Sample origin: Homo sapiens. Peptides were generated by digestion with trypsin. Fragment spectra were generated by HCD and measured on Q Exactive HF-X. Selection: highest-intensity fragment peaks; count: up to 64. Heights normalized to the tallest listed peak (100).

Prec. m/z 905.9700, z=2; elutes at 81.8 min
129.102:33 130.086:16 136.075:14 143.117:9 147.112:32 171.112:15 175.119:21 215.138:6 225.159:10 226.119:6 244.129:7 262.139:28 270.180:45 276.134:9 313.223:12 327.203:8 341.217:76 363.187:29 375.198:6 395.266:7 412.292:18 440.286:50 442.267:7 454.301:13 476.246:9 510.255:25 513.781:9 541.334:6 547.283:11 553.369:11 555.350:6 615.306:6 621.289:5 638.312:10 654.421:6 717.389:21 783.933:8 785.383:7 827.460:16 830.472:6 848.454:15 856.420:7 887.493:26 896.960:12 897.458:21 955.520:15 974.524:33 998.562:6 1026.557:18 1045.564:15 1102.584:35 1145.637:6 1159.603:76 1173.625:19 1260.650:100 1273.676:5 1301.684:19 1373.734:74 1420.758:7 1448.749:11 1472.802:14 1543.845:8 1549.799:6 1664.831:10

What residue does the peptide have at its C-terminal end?
Lysine, K.

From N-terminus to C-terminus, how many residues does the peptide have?
15 residues long.

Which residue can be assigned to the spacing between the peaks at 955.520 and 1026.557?
The gap is 71.037, which matches alanine (A), residue mass 71.037.

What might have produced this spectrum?
DETLRLVQAFQFTDK [99%]

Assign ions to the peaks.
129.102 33 y1-H2O
130.086 16 y1-NH3
136.075 14 ?
143.117 9 ?
147.112 32 y1
171.112 15 ?
175.119 21 ?
215.138 6 ?
225.159 10 ?
226.119 6 ?
244.129 7 y2-H2O
262.139 28 y2
270.180 45 ?
276.134 9 ?
313.223 12 ?
327.203 8 ?
341.217 76 int LVQ
363.187 29 y3
375.198 6 ?
395.266 7 ?
412.292 18 ?
440.286 50 ?
442.267 7 ?
454.301 13 ?
476.246 9 ?
510.255 25 y4
513.781 9 b9^2
541.334 6 ?
547.283 11 ?
553.369 11 ?
555.350 6 ?
615.306 6 b5
621.289 5 y5-NH3
638.312 10 y5
654.421 6 ?
717.389 21 ?
783.933 8 y13^2
785.383 7 y6
827.460 16 b7
830.472 6 ?
848.454 15 y14^2
856.420 7 y7
887.493 26 ?
896.960 12 prec-H2O^2
897.458 21 prec-NH3^2
955.520 15 b8
974.524 33 ?
998.562 6 a9
1026.557 18 b9
1045.564 15 ?
1102.584 35 ?
1145.637 6 ?
1159.603 76 ?
1173.625 19 b10
1260.650 100 ?
1273.676 5 ?
1301.684 19 b11
1373.734 74 ?
1420.758 7 a12
1448.749 11 b12
1472.802 14 ?
1543.845 8 ?
1549.799 6 b13
1664.831 10 b14